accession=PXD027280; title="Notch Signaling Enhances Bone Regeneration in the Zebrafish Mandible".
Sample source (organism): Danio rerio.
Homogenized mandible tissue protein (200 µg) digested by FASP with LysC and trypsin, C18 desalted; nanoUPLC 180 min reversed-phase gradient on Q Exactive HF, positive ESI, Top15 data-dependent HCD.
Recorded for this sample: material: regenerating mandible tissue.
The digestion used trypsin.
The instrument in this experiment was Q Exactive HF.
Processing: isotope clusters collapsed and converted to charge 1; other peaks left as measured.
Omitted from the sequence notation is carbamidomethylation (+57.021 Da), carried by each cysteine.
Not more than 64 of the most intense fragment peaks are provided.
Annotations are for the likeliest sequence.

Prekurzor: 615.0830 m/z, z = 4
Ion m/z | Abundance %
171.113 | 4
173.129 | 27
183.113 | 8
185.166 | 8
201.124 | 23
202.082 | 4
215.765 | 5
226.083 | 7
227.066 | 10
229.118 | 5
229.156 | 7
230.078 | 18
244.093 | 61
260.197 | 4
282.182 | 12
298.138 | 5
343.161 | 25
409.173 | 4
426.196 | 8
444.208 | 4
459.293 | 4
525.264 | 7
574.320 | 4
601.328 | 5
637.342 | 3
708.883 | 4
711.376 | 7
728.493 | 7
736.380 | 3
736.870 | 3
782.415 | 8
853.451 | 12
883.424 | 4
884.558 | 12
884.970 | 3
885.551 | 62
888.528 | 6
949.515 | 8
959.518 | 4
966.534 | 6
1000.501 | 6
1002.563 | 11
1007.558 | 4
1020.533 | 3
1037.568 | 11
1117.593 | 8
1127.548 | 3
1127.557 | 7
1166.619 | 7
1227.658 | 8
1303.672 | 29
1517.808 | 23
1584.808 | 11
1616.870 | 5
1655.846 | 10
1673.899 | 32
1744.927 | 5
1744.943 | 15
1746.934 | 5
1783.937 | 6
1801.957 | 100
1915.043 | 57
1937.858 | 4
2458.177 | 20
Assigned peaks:
459.293  y4
574.320  y5 +D
711.376  y6 +H
782.415  y7 +A
853.451  y8 +A
966.534  y9 +L
1037.568  y10 +A
1166.619  y11 +E
1303.672  y12 +H
708.883  y13^2 +L
1517.808  y14 +T
1616.870  y15 +V
1673.899  y16 +G
1744.927  y17 +A
1801.957  y18 +G
601.328  y18^3
1915.043  y19 +I
1007.558  y20^2 +V
244.093  b2 +DQ
343.161  b3 +V
444.208  b4 +T
1746.934  b18
201.124  y2-NH3
949.515  y9-NH3
1020.533  y10-NH3
1783.937  y18-H2O
226.083  b2-H2O
227.066  b2-NH3
426.196  b4-H2O
525.264  b5-H2O
637.342  b13-H2O^2
171.113  int. IG
Best candidate: DQVTVIGAGVTLHEALAAHDQLAK
Probability: 99%
Molecular formula: C107H177N31O35
Error: +0.2 ppm
Backbone bonds with an ion: 19 of 23
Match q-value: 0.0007
Species: Danio rerio
Neutral mass: 2456.303 Da
Residues whose order the peaks leave open: D1-Q2, Q21-K24